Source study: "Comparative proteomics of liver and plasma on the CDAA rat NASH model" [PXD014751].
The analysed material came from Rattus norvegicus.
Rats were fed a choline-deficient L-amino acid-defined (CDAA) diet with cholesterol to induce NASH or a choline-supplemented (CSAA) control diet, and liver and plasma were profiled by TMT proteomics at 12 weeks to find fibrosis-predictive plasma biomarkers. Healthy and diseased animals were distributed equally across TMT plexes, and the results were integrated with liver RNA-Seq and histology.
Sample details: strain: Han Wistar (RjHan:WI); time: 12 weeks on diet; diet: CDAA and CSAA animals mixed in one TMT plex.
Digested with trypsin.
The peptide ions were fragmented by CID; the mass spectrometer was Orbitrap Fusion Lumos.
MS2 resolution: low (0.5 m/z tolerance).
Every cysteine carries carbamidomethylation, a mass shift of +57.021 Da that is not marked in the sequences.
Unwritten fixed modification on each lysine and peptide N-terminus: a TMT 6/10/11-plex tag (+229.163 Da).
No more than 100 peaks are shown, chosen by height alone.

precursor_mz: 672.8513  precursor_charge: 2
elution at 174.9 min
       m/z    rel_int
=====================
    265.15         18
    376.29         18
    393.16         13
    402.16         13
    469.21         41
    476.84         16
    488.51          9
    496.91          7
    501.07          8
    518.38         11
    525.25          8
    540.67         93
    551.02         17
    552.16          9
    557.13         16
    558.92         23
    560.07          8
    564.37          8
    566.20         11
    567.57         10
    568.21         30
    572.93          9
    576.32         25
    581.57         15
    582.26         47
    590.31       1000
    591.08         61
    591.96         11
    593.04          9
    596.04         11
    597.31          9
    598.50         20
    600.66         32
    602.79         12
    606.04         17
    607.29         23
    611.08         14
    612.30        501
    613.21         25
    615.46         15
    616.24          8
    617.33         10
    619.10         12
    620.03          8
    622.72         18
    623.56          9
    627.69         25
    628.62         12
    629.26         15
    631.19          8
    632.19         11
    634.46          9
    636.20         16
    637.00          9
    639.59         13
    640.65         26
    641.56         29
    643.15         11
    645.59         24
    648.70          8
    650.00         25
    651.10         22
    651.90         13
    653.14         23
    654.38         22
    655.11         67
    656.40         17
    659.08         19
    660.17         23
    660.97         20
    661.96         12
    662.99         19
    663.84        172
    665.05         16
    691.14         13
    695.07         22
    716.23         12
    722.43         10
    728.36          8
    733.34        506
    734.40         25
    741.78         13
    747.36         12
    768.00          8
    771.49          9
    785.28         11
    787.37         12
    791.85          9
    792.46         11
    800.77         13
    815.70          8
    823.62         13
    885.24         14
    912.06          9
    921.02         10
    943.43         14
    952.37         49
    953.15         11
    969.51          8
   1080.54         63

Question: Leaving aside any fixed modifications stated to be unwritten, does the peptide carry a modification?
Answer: None to report.

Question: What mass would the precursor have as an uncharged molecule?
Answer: The neutral mass is 1343.688 Da, from (m/z − 1.00728) × 2.

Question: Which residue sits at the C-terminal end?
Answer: F = phenylalanine.

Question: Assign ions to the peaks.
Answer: 612.30 [b4] | 613.21 [b4 isotope] | 663.84 [prec-18^2+] | 733.34 [y6] | 734.40 [y6 isotope] | 952.37 [b7] | 1080.54 [b8]

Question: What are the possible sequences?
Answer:
1) GDPIPNEQVF (confidence 99%)

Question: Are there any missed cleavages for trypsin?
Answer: No missed cleavages.

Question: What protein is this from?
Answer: Murinoglobulin-1 (Mug1, Q03626), residues 374 to 383; the same sequence is also encoded elsewhere (other genes: 1).

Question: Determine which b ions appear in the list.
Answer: b4, b7 and b8.